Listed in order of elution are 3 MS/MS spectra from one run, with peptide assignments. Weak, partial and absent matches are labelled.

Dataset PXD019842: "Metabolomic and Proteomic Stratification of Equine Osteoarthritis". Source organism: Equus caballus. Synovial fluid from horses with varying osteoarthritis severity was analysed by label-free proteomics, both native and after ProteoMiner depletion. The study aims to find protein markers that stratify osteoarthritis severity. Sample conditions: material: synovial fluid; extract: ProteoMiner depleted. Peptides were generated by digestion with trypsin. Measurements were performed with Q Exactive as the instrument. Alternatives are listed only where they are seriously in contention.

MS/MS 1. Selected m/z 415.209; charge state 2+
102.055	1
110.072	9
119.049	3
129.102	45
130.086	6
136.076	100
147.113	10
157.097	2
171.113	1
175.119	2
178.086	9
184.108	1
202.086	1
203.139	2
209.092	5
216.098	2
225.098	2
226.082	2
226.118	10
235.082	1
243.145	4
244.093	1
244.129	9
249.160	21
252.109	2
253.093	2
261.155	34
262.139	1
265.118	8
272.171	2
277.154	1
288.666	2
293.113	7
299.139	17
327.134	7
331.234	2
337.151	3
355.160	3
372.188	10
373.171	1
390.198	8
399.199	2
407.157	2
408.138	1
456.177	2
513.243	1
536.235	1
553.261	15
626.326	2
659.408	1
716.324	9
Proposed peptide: IGN(deam)SYFK - 75%
Peak annotations:
102.055	1	unknown
110.072	9	unknown
119.049	3	unknown
129.102	45	y1-H2O
130.086	6	y1-NH3
136.076	100	immonium Y
147.113	10	y1
157.097	2	unknown
171.113	1	b2
175.119	2	unknown
178.086	9	unknown
184.108	1	unknown
202.086	1	unknown
203.139	2	unknown
209.092	5	unknown
216.098	2	unknown
225.098	2	unknown
226.082	2	unknown
226.118	10	unknown
235.082	1	unknown
243.145	4	unknown
244.093	1	unknown
244.129	9	unknown
249.160	21	unknown
252.109	2	unknown
253.093	2	unknown
261.155	34	unknown
262.139	1	unknown
265.118	8	unknown
272.171	2	unknown
277.154	1	y2-NH3
288.666	2	unknown
293.113	7	unknown
299.139	17	unknown
327.134	7	unknown
331.234	2	unknown
337.151	3	unknown
355.160	3	b4-H2O
372.188	10	unknown
373.171	1	b4
390.198	8	unknown
399.199	2	unknown
407.157	2	unknown
408.138	1	unknown
456.177	2	unknown
513.243	1	unknown
536.235	1	b5
553.261	15	unknown
626.326	2	unknown
659.408	1	unknown
716.324	9	y6

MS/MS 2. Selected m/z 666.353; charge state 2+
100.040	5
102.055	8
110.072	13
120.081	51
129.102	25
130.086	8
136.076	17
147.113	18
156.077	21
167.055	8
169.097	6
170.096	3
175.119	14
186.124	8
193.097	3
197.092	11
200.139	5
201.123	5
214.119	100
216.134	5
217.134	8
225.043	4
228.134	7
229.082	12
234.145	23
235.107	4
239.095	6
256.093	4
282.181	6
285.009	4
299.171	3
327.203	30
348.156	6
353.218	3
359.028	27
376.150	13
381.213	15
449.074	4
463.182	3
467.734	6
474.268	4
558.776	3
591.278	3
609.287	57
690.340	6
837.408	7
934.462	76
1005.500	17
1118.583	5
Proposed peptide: VNLAPFSEE(cam)LR - 70%
Peak annotations:
100.040	5	unknown
102.055	8	immonium E
110.072	13	unknown
120.081	51	immonium F
129.102	25	unknown
130.086	8	unknown
136.076	17	unknown
147.113	18	unknown
156.077	21	unknown
167.055	8	unknown
169.097	6	int. AP
170.096	3	unknown
175.119	14	y1
186.124	8	a2
193.097	3	unknown
197.092	11	b2-NH3
200.139	5	int. NL-CO
201.123	5	unknown
214.119	100	b2
216.134	5	unknown
217.134	8	unknown
225.043	4	unknown
228.134	7	int. NL
229.082	12	unknown
234.145	23	unknown
235.107	4	int. FS
239.095	6	unknown
256.093	4	unknown
282.181	6	int. LAP
285.009	4	unknown
299.171	3	int. NLA
327.203	30	b3
348.156	6	unknown
353.218	3	unknown
359.028	27	unknown
376.150	13	unknown
381.213	15	b4-NH3
449.074	4	unknown
463.182	3	unknown
467.734	6	y7^2
474.268	4	y3
558.776	3	unknown
591.278	3	unknown
609.287	57	unknown
690.340	6	y5
837.408	7	y6
934.462	76	y7
1005.500	17	y8
1118.583	5	y9

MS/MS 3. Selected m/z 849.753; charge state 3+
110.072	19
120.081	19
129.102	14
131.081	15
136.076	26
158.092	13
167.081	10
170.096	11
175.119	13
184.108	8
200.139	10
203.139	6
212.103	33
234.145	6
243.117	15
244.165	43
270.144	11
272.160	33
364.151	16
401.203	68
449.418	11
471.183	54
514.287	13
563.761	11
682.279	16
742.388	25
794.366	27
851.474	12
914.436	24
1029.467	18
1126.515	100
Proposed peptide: (cam)-TLEIPGNSDPNIIPDGDFSSFVR - 35%
Peak annotations:
110.072	19	unknown
120.081	19	immonium F
129.102	14	unknown
131.081	15	a1
136.076	26	unknown
158.092	13	y1-NH3
167.081	10	unknown
170.096	11	unknown
175.119	13	y1
184.108	8	int. PN-CO
200.139	10	unknown
203.139	6	unknown
212.103	33	int. PN
234.145	6	unknown
243.117	15	unknown
244.165	43	a2
270.144	11	unknown
272.160	33	b2
364.151	16	unknown
401.203	68	b3
449.418	11	unknown
471.183	54	int. PGNSD
514.287	13	b4
563.761	11	y10^2
682.279	16	unknown
742.388	25	y6
794.366	27	unknown
851.474	12	unknown
914.436	24	y8
1029.467	18	y9
1126.515	100	y10